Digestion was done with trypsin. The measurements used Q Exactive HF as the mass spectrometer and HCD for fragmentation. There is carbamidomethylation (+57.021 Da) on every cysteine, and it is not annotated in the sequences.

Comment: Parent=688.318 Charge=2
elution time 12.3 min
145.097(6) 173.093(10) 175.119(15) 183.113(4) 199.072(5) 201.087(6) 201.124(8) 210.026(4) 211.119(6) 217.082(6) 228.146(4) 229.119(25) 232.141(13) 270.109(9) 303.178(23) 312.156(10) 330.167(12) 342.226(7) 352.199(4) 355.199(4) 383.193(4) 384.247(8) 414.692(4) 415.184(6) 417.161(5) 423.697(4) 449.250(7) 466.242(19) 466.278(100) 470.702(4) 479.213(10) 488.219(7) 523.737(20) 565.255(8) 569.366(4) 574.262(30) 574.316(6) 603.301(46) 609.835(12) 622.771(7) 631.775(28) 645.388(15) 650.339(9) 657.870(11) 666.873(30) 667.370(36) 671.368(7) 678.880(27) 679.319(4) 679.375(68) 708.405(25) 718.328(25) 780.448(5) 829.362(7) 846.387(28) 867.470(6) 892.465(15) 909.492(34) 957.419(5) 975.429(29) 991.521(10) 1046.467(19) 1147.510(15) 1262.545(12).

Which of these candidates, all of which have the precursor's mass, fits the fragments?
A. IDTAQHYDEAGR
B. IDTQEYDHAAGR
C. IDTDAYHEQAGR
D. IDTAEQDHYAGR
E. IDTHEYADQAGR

Candidate D. In terms of matched b and y ions, the counts are 13 for A, 11 for B, 11 for C, 18 for D and 11 for E.

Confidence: secure, 99%
Fragment ions: 145.10 is internal TA-CO, 173.09 is internal TA, 175.12 is y1, 199.07 is internal DT-H2O, 201.09 is internal AE, 201.12 is a2, 217.08 is internal DT, 229.12 is b2, 232.14 is y2, 303.18 is y3, 312.16 is b3-H2O, 330.17 is b3, 383.19 is b4-H2O, 414.69 is y7-H2O++, 415.18 is y7-NH3++, 417.16 is internal DTAE, 423.70 is y7++, 466.24 is y4, 479.21 is y8-H2O++, 488.22 is y8++, 523.74 is y9++, 565.26 is y10-H2O++, 574.26 is y10++, 603.30 is y5, 622.77 is y11-H2O++, 631.78 is y11++, 718.33 is y6, 829.36 is y7-NH3, 846.39 is y7, 957.42 is y8-H2O, 975.43 is y8, 1046.47 is y9, 1147.51 is y10, 1262.55 is y11
Further peaks fit a co-eluting peptide: ARRPADLEPPPR/2 at m/z 687.89, with 228.15 is b2, 384.25 is b3, 466.28 is y4, 708.41 is y6, 780.45 is b7, 909.49 is b8, 991.52 is y9